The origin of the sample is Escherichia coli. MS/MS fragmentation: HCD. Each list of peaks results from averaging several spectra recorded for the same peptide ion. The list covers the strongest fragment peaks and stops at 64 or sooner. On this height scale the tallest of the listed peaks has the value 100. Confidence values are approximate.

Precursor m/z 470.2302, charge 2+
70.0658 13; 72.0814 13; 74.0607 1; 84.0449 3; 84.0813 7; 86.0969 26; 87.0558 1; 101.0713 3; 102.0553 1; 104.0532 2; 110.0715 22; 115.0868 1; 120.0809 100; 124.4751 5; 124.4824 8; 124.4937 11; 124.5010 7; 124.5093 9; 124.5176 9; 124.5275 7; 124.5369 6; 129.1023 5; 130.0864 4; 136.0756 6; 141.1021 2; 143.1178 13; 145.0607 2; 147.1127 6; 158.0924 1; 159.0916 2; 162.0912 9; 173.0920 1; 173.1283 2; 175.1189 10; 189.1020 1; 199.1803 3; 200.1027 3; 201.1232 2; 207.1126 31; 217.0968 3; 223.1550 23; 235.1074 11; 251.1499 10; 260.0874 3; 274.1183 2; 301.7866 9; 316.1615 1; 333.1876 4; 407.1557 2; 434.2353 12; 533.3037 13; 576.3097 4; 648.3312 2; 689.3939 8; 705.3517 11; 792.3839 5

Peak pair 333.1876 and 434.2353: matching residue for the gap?
That is a gap of 101.0477, so it matches threonine (T) (residue mass 101.0477).

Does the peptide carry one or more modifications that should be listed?
The answer is no.

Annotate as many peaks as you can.
| m/z | ion |
|---|---|
| 175.1189 | y(1) |
| 333.1876 | y(3) |
| 434.2353 | y(4) |
| 533.3037 | y(5) |
| 648.3312 | y(6) |
| 705.3517 | y(7) |
| 792.3839 | y(8) |
| 235.1074 | b(2) |
| 407.1557 | b(4) |
| 158.0924 | y(1)-NH3 |
| 316.1615 | y(3)-NH3 |
| 217.0968 | b(2)-H2O |
| 274.1183 | b(3)-H2O |
| 207.1126 | a(2) |
| 145.0607 | int SG |
| 173.1283 | int VT-CO |
| 201.1232 | int VT |
| 260.0874 | int SGD |
| 72.0814 | immonium V |
| 74.0607 | immonium T |
| 120.0809 | immonium F |

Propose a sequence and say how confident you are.
1) FSGDVTSAR 0.99

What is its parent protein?
Putative inorganic phosphate export protein YjbB (yjbB, P0AF43), residues 463 to 471.

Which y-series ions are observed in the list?
y1, y3, y4, y5, y6, y7 and y8.

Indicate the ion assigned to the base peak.
The ion observed at m/z 120.0809 is immonium F. It represents the immonium ion of phenylalanine.